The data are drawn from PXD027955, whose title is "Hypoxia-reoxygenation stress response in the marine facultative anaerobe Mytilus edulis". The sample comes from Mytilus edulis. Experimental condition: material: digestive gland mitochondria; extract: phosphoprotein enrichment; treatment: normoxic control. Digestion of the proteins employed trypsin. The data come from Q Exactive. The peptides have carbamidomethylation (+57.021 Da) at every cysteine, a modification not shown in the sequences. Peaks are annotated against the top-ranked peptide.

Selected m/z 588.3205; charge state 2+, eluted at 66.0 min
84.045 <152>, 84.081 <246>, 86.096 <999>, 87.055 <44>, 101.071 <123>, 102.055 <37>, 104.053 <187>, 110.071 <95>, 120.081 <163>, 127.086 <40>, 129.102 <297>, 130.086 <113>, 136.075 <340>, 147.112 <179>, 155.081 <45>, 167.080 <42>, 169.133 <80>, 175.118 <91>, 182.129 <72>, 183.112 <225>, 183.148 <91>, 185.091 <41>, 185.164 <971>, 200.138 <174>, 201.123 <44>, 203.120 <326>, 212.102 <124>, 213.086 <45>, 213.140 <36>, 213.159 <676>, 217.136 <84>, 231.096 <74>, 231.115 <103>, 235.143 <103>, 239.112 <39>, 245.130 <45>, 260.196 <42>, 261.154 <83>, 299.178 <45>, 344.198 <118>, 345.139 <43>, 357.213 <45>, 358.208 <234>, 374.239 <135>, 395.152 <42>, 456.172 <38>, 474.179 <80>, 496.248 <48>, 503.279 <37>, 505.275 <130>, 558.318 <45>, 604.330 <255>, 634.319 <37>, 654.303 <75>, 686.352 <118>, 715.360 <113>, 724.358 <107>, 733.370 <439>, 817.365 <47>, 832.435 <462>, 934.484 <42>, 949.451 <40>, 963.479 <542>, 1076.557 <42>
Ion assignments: [(147.112, "y1"), (260.196, "y2"), (374.239, "y3"), (503.279, "y4"), (604.330, "y5"), (733.370, "y6"), (832.435, "y7"), (963.479, "y8"), (1076.557, "y9"), (213.159, "b2"), (344.198, "b3"), (129.102, "y1-H2O"), (130.086, "y1-NH3"), (357.213, "y3-NH3"), (715.360, "y6-H2O"), (185.164, "a2"), (203.120, "int MV-CO"), (213.086, "int ET-H2O"), (217.136, "int LM-CO"), (231.096, "int ET"), (231.115, "int MV"), (245.130, "int LM"), (345.139, "int TEN"), (474.179, "int ETEN"), (84.045, "imm E-H2O"), (84.081, "imm K-NH3"), (86.096, "imm L/I"), (87.055, "imm N"), (102.055, "imm E"), (104.053, "imm M")]
Best hit: VLMVETENIK, confident
Modifications: none; Monoisotopic mass: 1174.6268 Da; Bonds covered: 9 of 9; Stretches of unproven order: none